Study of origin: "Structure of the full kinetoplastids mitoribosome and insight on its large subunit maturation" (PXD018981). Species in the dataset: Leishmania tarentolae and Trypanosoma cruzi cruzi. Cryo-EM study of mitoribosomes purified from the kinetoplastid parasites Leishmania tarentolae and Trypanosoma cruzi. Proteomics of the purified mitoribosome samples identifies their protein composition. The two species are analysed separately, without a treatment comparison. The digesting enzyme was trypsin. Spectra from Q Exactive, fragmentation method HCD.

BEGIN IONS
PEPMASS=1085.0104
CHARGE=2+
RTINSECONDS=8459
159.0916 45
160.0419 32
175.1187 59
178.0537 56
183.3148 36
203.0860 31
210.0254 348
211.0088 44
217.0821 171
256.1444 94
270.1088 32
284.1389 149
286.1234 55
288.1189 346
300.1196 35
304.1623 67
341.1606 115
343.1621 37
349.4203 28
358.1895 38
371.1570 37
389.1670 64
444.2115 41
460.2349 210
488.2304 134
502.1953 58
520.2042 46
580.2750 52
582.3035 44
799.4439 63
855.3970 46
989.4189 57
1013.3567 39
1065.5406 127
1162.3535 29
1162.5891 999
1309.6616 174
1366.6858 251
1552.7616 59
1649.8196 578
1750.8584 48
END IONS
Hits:
1. SEAMTPWGFPPLFQFEER 99%
PTMs: none | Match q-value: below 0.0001 | Precursor neutral mass: 2168.006 Da | Stretches of unproven order: S1-E2, P11-L12, F13-Q14, F15-E16
Ions assigned: 159.0916 = immonium W, 175.1187 = y1, 203.0860 = internal AM, 217.0821 = b2, 256.1444 = internal PW-CO, 270.1088 = b3-H2O, 284.1389 = internal PW, 288.1189 = b3, 304.1623 = y2, 341.1606 = internal PWG, 488.2304 = internal PWGF, 502.1953 = b5-H2O, 520.2042 = b5, 580.2750 = y4, 855.3970 = y6, 989.4189 = b9-H2O, 1065.5406 = y8, 1162.5891 = y9, 1309.6616 = y10, 1366.6858 = y11, 1552.7616 = y12, 1649.8196 = y13, 1750.8584 = y14